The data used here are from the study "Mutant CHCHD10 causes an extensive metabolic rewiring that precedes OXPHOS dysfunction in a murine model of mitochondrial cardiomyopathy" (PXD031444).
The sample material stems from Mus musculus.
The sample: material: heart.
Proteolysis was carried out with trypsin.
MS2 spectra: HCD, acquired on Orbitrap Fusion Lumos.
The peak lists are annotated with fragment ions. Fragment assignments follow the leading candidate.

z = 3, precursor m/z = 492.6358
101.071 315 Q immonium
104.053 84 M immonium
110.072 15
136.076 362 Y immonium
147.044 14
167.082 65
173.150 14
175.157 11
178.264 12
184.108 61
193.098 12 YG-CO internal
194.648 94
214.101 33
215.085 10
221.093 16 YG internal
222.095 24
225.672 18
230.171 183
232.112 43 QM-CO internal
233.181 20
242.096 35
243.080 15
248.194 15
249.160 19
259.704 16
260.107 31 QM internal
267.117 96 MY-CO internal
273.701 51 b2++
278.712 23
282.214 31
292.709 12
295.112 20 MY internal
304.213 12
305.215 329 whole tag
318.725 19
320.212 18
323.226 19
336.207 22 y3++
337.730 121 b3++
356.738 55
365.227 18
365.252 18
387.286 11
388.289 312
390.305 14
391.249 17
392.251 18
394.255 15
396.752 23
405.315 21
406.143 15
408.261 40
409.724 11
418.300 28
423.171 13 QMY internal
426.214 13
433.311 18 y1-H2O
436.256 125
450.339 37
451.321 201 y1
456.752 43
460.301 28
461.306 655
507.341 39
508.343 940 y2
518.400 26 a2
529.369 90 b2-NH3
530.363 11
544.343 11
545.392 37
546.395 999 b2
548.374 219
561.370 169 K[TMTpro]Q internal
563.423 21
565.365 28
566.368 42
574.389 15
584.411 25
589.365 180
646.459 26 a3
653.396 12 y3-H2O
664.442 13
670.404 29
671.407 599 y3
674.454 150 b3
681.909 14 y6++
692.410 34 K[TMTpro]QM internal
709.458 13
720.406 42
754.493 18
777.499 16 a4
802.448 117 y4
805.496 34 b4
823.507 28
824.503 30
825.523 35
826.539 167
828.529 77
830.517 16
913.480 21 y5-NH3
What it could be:
1. LK[TMTpro]QMYGK[TMTpro] - firm, 98%
PTMs: a TMTpro tag on K2 and a TMTpro tag on K7; Formula: C55[13C]14H116N12[15N]4O16S; Calculated monoisotopic mass: 1474.8827 Da; Precursor mass error: +1.9 ppm; Bonds covered: 6 of 6; Protein match: ATP synthase peripheral stalk subunit F6, mitochondrial (Atp5pf, P97450); Location: 78-84; Taxon: Mus musculus; Neutral mass: 1474.886 Da; Order taken from the database: none